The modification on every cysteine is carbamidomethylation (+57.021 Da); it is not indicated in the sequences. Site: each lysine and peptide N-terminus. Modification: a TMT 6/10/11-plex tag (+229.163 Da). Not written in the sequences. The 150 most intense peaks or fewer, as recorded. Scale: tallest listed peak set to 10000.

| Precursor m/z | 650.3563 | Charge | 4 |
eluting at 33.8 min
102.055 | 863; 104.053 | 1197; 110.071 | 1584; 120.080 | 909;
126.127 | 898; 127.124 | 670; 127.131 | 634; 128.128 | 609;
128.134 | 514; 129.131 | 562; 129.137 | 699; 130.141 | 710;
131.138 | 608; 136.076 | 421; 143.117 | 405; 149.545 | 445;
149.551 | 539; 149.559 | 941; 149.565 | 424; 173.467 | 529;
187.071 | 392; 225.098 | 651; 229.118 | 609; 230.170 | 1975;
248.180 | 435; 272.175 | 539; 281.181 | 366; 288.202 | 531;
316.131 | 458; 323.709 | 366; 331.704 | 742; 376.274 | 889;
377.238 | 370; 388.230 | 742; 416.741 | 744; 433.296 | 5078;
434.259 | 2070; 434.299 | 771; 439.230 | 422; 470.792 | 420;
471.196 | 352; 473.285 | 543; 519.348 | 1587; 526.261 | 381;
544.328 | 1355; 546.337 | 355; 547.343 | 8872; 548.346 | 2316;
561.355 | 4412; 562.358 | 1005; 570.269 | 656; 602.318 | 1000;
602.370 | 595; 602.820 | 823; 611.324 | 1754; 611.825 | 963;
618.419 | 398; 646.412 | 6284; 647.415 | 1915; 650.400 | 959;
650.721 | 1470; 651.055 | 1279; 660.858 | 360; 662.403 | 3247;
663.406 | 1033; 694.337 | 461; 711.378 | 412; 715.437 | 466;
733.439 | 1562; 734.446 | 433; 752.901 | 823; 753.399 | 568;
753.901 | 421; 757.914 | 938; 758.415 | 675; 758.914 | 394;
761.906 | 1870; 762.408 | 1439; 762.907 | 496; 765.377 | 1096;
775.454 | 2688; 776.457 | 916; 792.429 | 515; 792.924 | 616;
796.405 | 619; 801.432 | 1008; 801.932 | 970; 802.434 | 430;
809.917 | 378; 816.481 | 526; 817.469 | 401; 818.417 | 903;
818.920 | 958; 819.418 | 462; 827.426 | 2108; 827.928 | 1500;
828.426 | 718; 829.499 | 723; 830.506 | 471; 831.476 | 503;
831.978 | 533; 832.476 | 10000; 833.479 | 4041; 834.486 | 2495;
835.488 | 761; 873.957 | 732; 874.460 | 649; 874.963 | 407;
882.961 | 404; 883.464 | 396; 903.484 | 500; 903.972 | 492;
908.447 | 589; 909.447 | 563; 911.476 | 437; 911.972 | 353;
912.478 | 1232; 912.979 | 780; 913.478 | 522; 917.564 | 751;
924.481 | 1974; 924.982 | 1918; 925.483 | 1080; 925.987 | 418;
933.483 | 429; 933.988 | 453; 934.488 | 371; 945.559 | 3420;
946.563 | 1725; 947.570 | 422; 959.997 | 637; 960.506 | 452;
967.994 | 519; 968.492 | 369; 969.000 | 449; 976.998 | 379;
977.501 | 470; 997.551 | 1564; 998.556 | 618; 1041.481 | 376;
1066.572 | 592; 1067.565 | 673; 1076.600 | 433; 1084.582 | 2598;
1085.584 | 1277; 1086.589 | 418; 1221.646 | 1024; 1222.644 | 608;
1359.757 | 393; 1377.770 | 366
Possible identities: no reliable match
Measured neutral mass: 2597.396 Da

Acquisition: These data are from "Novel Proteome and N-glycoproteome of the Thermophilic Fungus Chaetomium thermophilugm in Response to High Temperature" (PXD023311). The biological source of the sample is Thermochaetoides thermophila. Recorded for this sample: strain: CGMCC 3.17990; material: mycelium; medium: CCM medium; time: 3 days growth; temperature: 30, 50 and 55 °C mixed in one TMT set; fraction: 16. Proteolysis: trypsin. Mass spectrometer Q Exactive Plus, fragmentation HCD.